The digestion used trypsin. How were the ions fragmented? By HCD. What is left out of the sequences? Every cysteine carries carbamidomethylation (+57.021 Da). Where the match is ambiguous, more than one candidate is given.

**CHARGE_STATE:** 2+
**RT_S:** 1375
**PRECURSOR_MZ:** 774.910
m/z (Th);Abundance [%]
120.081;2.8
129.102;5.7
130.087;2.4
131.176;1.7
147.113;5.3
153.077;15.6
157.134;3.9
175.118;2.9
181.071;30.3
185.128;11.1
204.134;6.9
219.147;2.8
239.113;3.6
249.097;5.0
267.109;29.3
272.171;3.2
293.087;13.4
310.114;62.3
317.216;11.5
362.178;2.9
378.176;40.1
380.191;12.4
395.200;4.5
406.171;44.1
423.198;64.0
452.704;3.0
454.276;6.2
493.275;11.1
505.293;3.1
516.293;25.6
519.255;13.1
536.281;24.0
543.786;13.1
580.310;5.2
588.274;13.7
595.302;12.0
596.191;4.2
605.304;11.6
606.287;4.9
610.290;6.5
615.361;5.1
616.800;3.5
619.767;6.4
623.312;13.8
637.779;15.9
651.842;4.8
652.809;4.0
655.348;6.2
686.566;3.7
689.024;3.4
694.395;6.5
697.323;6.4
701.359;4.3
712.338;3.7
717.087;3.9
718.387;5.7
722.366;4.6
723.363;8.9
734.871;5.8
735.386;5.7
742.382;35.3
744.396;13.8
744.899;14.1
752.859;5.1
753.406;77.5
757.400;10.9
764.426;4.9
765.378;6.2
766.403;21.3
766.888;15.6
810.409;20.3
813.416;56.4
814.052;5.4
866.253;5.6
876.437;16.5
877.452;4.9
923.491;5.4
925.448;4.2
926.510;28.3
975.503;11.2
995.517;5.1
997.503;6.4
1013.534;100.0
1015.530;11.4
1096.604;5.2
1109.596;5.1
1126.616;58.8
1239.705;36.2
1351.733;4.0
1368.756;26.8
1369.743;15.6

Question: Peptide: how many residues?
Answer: 14 amino acid residues.

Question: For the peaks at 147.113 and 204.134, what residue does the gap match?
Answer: Between the peaks lies a gap of 57.021, matching glycine (G), for which the residue mass is 57.021.

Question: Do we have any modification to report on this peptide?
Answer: Modified: yes (carbamylation on the N-terminus).

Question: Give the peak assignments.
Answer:
m/z 147.113: y1
m/z 204.134: y2
m/z 317.216: y3
m/z 454.276: y4
m/z 655.348: y6
m/z 742.382: y7
m/z 813.416: y8
m/z 926.510: y9
m/z 1013.534: y10
m/z 1126.616: y11
m/z 1239.705: y12
m/z 1368.756: y13
m/z 181.071: b1
m/z 310.114: b2
m/z 423.198: b3
m/z 536.281: b4
m/z 623.312: b5
m/z 616.800: b11^2
m/z 129.102: y1-18
m/z 130.087: y1-17
m/z 995.517: y10-18
m/z 1109.596: y11-17
m/z 605.304: b5-18
m/z 718.387: b6-18
m/z 153.077: a1
m/z 395.200: a3
m/z 766.403: precursor-17^2
m/z 157.134: internal LA-28
m/z 185.128: internal LA

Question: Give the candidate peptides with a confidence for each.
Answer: {"[Carbamyl]-HELLSLASSNHLGK": 0.99}